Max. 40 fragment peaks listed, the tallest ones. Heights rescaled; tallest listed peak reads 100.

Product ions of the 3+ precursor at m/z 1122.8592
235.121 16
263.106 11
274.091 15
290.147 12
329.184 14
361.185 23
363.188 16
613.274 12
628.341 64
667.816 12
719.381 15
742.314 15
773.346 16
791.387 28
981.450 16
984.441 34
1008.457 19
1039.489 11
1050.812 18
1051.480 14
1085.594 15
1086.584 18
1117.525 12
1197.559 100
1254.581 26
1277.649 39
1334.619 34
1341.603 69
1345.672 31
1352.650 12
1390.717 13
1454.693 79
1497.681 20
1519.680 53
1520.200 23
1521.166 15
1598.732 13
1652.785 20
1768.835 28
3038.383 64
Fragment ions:
ion	m/z
y3	363.188
y5	613.274
y6	742.314
y8	984.441
y10	1197.559
y11	1334.619
y11^2+	667.816
y12	1497.681
y15	1768.835
y26	3038.383
y26^2+	1519.680
b3	329.184
b7	719.381
b12	1352.650
b14	1598.732
b18-NH3^2+	1008.457
internal PH	235.121
Likeliest peptide: SIQPHGVQYNIDMDGTLYHNVLEESYTDK (confidence 0.90)
Theoretical neutral mass: 3365.5510 Da
Bond coverage: 11 of 28
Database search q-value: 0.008
From protein: ferroxidase (cp, Q7ZU12)
Residues: 475-503
Neutral mass: 3365.556 Da
Peptide ends: one end was not made by the enzyme

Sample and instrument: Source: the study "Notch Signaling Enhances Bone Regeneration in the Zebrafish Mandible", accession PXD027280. Sample: Danio rerio. Homogenized mandible tissue protein (200 µg) digested by FASP with LysC and trypsin, C18 desalted; nanoUPLC 180 min reversed-phase gradient on Q Exactive HF, positive ESI, Top15 data-dependent HCD. Sample details: material: regenerating mandible tissue. Digestion: trypsin. The mass spectrometer used for acquisition was Q Exactive HF. The peak lists were processed by MaxQuant, which moves fragments of known charge to their 1+ m/z.